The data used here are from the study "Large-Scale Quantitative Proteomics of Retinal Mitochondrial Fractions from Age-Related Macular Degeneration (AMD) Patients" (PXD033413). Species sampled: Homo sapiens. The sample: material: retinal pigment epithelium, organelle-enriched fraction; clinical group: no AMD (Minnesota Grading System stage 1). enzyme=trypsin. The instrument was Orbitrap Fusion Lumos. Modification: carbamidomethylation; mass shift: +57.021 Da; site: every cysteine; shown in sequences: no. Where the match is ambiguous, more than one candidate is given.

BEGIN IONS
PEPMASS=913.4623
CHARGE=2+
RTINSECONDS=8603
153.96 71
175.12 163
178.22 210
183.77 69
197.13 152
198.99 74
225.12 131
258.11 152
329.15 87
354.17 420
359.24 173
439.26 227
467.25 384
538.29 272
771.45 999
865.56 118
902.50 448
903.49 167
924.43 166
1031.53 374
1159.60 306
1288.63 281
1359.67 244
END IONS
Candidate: [Glu->pyro-Glu]-EIEIAEQEMPALMALR
Estimated confidence: fair, 75%
Observed mass: 1824.910 Da
Annotated peaks: y1 = 175.12, y3 = 359.24, y7 = 771.45, y8 = 902.50, y9 = 1031.53, y10 = 1159.60, y11 = 1288.63, y12 = 1359.67, b2 = 225.12, b3 = 354.17, b4 = 467.25, b5 = 538.29, b8 = 924.43, a2 = 197.13, a4 = 439.26, int EQ = 258.11, int AEQ = 329.15